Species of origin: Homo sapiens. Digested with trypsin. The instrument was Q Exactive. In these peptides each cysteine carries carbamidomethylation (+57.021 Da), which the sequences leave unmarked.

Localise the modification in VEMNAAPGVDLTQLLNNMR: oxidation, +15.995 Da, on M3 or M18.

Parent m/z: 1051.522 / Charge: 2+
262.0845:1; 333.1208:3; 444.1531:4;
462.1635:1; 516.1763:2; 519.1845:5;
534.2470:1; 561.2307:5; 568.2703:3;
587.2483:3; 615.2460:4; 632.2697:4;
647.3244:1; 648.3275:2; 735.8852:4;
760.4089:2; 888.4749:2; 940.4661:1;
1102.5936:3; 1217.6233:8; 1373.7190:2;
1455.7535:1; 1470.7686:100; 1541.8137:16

Ion evidence (y10 at 1217.6233, y13 at 1470.7686 and y14 at 1541.8137) fits M3, not M18. The modification is on M3: VEM[Oxidation]NAAPGVDLTQLLNNMR.

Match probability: 0.99
Fragment ions:
  534.2470 y4
  647.3244 y5
  760.4089 y6
  888.4749 y7
  1102.5936 y9
  1217.6233 y10
  1373.7190 y12
  1470.7686 y13
  735.8852 y13++
  1541.8137 y14
  561.2307 b5
  632.2697 b6
  568.2703 b6-CH4SO
  615.2460 b6-NH3
  262.0845 int(M[Oxidation]N)
  333.1208 int(M[Oxidation]NA)
  462.1635 int(EM[Oxidation]NA)